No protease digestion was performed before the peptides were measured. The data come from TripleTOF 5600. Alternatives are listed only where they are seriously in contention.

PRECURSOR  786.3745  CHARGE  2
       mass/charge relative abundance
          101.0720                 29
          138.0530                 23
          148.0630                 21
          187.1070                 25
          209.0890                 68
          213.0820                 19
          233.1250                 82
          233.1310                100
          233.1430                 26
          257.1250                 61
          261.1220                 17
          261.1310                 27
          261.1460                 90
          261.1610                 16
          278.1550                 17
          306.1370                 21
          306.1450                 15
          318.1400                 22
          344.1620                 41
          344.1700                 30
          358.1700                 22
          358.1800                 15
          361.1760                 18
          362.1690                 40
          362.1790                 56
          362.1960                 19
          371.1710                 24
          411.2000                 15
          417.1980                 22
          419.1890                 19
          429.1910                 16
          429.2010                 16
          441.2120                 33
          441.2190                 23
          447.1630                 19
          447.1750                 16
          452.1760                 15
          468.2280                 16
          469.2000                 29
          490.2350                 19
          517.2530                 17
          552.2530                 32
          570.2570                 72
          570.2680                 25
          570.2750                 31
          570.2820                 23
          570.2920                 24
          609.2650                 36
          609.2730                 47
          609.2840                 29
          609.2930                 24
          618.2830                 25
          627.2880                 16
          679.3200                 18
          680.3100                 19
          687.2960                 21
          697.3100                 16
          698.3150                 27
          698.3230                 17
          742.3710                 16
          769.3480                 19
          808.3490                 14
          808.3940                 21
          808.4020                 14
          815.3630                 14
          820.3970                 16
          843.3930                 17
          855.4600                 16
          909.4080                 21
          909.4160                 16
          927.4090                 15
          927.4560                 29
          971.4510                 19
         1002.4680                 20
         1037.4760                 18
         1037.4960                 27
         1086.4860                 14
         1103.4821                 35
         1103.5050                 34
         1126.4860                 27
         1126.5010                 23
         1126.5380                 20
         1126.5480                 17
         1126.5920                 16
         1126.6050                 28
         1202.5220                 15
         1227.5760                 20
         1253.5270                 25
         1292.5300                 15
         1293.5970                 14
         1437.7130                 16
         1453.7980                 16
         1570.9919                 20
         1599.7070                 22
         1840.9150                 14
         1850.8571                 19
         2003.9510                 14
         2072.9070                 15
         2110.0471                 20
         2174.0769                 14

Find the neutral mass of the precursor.
M = (m/z − 1.00728) × 2 = 1570.734 Da.

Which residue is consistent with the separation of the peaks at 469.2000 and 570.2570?
A residue mass of 101.0477, that of threonine (T), matches the observed gap of 101.0570.

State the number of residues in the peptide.
15 residues long.

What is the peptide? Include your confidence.
[Gln->pyro-Glu]-QPPYTGAQTQAGQIE
P(correct): 99%

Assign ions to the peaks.
148.0630 = y1, 261.1460 = y2, 517.2530 = y5, 1002.4680 = y10, 1103.5050 = y11, 209.0890 = b2, 306.1450 = b3, 469.2000 = b4, 570.2570 = b5, 627.2880 = b6, 698.3150 = b7, 927.4090 = b9, 1126.5010 = b11, 429.2010 = y4-NH3, 927.4560 = y9-H2O, 1086.4860 = y11-NH3, 452.1760 = b4-NH3, 552.2530 = b5-H2O, 609.2650 = b6-H2O, 680.3100 = b7-H2O, 808.3490 = b8-H2O, 909.4080 = b9-H2O, 1037.4760 = b10-H2O, 1293.5970 = b13-H2O, 278.1550 = a3, 441.2120 = a4, 257.1250 = internal GAQ, 358.1700 = internal QTQ, 362.1690 = internal PYT, 419.1890 = internal PYTG, 618.2830 = internal PYTGAQ

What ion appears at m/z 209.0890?
m/z 209.0890 is labelled b2, which refers to the first 2 residues (QP), charge 1+.

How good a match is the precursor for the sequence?
The error is +5.1 ppm relative to the theoretical m/z of 786.3705.

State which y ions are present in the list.
y1, y2, y5, y10 and y11.

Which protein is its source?
Protein TFG (TFG, Q92734), residues 226 to 240.